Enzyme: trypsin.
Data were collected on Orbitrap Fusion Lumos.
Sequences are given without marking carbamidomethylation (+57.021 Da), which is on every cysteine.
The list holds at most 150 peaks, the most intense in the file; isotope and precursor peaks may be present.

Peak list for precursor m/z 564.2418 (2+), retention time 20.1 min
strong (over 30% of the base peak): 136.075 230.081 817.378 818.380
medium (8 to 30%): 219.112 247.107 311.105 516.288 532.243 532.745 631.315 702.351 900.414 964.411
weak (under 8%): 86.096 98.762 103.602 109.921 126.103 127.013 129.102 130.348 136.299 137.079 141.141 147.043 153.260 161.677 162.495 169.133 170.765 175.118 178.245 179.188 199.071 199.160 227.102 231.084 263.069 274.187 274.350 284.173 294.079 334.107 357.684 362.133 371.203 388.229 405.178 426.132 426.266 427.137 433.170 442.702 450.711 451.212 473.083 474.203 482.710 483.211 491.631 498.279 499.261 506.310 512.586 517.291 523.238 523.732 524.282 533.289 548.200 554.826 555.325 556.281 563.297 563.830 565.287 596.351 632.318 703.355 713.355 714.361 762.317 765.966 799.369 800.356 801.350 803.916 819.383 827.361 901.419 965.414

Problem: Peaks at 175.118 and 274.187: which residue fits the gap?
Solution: For a gap of 99.069, the match is valine (V), with residue mass 99.068.

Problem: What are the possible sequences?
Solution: YM[Oxidation]DADQNVR, high, 99%

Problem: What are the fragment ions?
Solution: 136.075 imm(Y), 137.079 imm(Y) iso1, 175.118 y1, 247.107 b2-CH4SO, 263.069 M[Oxidation]D internal, 274.187 y2, 311.105 b2, 334.107 M[Oxidation]DA internal, 362.133 b3-CH4SO, 371.203 y3-NH3, 388.229 y3, 426.132 b3, 427.137 b3 iso1, 433.170 b4-CH4SO, 450.711 y8-CH4SO^2, 451.212 y8-CH4SO^2 iso1, 482.710 y8^2, 483.211 y8^2 iso1, 498.279 y4-H2O, 499.261 y4-NH3, 516.288 y4, 517.291 y4 iso1, 532.243 precursor-CH4SO^2, 532.745 precursor-CH4SO^2 iso1, 548.200 b5-CH4SO, 631.315 y5, 632.318 y5 iso1, 702.351 y6, 703.355 y6 iso1, 799.369 y7-H2O, 800.356 y7-NH3, 817.378 y7, 818.380 y7 iso1, 819.383 y7 iso2, 900.414 y8-CH4SO, 901.419 y8-CH4SO iso1, 964.411 y8, 965.414 y8 iso1